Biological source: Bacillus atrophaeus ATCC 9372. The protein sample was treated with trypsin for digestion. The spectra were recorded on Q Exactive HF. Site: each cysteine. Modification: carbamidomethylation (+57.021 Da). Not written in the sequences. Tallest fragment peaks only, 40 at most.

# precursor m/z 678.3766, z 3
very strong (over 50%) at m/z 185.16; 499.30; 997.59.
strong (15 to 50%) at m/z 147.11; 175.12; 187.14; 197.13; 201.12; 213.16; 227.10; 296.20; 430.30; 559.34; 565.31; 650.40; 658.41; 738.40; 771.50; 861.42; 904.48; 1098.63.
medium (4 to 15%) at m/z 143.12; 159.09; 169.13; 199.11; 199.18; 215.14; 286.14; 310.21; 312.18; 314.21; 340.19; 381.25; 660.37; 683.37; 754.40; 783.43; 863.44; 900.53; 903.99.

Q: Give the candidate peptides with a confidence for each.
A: IVTIGGGSSYTPELVEGLIK
Reliability: almost certain, 99%

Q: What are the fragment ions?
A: y1 at 147.11; y3++ at 187.14; y4 at 430.30; y5 at 559.34; y6 at 658.41; y7 at 771.50; y8 at 900.53; y9 at 997.59; y9++ at 499.30; y10 at 1098.63; b2 at 213.16; b3 at 314.21; b3-H2O at 296.20; b9-H2O at 754.40; a2 at 185.16; internal TI-H2O at 197.13; internal TP at 199.11; internal VT at 201.12; internal TI at 215.14; internal PE at 227.10; internal VEG at 286.14; internal PEL at 340.19

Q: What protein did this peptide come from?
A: 6-phospho-beta-glucosidase (BATR1942_17235, A0ABM5M2X5), residues 7 to 26.

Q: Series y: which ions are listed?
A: y1, y3, y4, y5, y6, y7, y8, y9 and y10.

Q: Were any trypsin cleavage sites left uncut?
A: Count: 0.